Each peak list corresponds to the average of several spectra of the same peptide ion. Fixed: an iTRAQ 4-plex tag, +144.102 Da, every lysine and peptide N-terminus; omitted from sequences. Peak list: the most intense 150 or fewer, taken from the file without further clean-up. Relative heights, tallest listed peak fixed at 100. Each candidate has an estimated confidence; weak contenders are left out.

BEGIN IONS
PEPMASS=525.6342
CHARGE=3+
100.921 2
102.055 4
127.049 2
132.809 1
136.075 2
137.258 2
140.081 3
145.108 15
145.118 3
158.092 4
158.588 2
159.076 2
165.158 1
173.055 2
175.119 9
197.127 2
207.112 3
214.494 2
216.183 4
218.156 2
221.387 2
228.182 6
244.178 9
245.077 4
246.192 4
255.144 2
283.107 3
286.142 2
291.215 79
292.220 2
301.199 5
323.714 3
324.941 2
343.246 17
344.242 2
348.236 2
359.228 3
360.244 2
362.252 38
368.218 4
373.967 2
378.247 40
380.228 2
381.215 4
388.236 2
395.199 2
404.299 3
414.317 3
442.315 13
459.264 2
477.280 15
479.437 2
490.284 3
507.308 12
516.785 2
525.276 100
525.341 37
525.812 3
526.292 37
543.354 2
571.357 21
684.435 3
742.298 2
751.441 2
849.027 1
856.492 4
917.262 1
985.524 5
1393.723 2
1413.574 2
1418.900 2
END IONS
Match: VVVELGDEIDAK
Confidence: 0.99
PTMs: only the fixed ones; Calculated mass: 1573.8807 Da; Bond coverage: 10 of 11; Protein's organism: Arabidopsis thaliana
Peak annotations:
102.055 immonium E
145.108 cleaved tag
173.055 int. GD
216.183 a1
244.178 b1
245.077 int. DE
286.142 int. LGD
291.215 y1
292.220 y1 isotope
343.246 b2
344.242 y2-H2O
362.252 y2
414.317 a3
442.315 b3
459.264 y3-H2O
477.280 y3
543.354 a4
571.357 b4
684.435 b5
856.492 b7
985.524 b8

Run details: Taxon: Arabidopsis thaliana. Peptides were fragmented with HCD.